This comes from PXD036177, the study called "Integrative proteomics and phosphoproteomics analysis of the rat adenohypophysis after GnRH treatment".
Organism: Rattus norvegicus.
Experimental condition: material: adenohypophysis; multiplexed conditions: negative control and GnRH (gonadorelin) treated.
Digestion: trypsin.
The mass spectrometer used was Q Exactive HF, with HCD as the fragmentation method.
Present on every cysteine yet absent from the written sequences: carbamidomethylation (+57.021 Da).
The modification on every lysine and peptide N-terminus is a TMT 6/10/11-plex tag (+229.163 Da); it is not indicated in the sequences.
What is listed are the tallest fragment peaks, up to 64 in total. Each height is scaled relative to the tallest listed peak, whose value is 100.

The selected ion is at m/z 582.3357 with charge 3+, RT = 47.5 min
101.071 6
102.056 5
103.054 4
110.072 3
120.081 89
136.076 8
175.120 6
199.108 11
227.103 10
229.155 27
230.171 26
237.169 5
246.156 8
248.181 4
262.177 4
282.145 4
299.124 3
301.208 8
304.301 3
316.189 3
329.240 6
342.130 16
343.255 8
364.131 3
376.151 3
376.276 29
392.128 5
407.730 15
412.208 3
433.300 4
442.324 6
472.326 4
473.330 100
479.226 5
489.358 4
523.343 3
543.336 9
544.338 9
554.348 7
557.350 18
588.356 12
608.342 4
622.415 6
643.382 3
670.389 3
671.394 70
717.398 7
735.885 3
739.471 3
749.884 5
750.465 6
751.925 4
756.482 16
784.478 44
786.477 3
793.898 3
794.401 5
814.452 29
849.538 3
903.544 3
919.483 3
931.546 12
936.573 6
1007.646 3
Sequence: LVDNIFPEDPK
Confidence: very high, 99%
Modifications: only the fixed ones; Molecular formula: C75[13C]8H131N15[15N]2O23; Mass error: +2.3 ppm; Intensity explained: 71%; Bonds covered: 10 of 10; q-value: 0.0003; Source protein: EFR3 homolog A (Efr3a, A0ABK0LXL3); Taxon: Rattus norvegicus; Measured neutral mass: 1743.985 Da
Peaks accounted for:
102.06: E immonium
120.08: F immonium
199.11: internal PE-CO
227.10: internal PE
230.17: cleaved tag
237.17: y2++
342.13: internal PED
343.26: b1
376.28: y1
407.73: y5++
442.32: b2
473.33: y2
557.35: b3
588.36: y3
671.39: b4
717.40: y4
756.48: a5
784.48: b5
814.45: y5
931.55: b6